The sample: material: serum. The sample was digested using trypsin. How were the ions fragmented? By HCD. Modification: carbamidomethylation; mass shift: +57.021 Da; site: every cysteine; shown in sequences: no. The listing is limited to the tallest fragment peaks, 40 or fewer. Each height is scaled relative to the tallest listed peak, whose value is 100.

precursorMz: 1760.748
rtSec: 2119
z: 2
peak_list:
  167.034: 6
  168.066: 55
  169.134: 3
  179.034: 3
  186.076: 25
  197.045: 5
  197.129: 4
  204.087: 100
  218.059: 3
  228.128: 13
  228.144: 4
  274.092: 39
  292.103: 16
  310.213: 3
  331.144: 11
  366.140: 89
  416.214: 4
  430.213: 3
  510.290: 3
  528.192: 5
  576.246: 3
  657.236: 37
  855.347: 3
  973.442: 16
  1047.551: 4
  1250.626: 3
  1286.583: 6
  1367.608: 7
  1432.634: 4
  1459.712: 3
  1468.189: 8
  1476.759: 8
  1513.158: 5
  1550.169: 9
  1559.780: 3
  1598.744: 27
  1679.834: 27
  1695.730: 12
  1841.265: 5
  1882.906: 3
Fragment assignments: HexNAc-2H2O at 168.066 | int VP-28 at 169.134 | HexNAc-H2O at 186.076 | int VP at 197.129 | HexNAc at 204.087 | b2 at 218.059 | NeuAc-H2O at 274.092 | NeuAc at 292.103 | int LVP at 310.213 | b3 at 331.144 | HexHexNAc at 366.140 | b4 at 430.213 | int PVLAE at 510.290 | Hex2HexNAc at 528.192 | HexHexNAcNeuAc at 657.236 | y9 at 1047.551 | Y0 at 1476.759 | Y1 at 1679.834 | Y2 at 1882.906
Suggested sequence: CGLVPVLAENYN(+2042.72)K picked at isotope +1
Confidence in the match: good, 90%
Competing matches: n/a
Theoretical neutral mass: 3518.4639 Da
Share of listed intensity explained: 74%
Bond coverage: 3 of 12
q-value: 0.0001